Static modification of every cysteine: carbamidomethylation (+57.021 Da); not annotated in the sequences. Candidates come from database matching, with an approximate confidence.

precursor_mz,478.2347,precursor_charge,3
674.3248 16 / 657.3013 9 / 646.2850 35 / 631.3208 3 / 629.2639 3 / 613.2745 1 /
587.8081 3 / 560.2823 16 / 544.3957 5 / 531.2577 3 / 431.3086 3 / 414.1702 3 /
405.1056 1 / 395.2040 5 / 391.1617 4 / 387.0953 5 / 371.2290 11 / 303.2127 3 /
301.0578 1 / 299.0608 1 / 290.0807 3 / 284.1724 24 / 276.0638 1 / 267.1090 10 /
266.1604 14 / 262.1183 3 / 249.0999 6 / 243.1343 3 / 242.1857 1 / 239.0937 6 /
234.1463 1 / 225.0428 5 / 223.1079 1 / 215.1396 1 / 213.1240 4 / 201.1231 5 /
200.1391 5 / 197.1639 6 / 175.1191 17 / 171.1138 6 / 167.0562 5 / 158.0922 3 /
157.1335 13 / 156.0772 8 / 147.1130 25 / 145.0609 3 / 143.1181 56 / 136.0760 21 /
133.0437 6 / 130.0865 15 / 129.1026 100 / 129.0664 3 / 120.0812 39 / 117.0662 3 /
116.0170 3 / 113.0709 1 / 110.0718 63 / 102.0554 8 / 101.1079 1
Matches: {"KIECDINFEHK": "near certain, 99%"}
Modifications: only the fixed ones
Molecular formula: C62H97N17O20S
Monoisotopic mass: 1431.6816 Da
Matched intensity: 68%
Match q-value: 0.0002
Measured neutral mass: 1431.682 Da
Residues the ladder does not order: K1-I2, F8-E9
Ions assigned: 101.11 a1; 102.06 imm. E; 110.07 imm. H; 120.08 imm. F; 129.10 y1-18; 130.09 y1-17; 133.04 imm. C(cam); 147.11 y1; 215.14 int. IE-28; 242.19 b2; 243.13 int. IE; 249.10 int. EH-18; 262.12 int. NF; 266.16 y2-18; 267.11 int. EH; 276.06 int. CD; 284.17 y2; 290.08 int. EC; 371.23 b3; 387.10 int. ECD-18; 391.16 int. NFE; 395.20 y3-18; 405.11 int. ECD; 531.26 b4; 560.28 y4; 629.26 b5-17; 646.29 b5; 657.30 y5-17; 674.32 y5

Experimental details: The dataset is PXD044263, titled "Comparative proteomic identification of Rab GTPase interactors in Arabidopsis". Taxon: Arabidopsis thaliana. Experimental condition: strain: Col-0; material: roots; treatment: naphthyl acetic acid; dose: 5 µM; time: 3 days after treatment (17 days growth); medium: 0.3x Murashige and Skoog, 1% sucrose, liquid; extract: anti-GFP co-immunoprecipitation of crosslinked microsomes. Protease for the digest: trypsin. The instrument in this experiment was Q Exactive.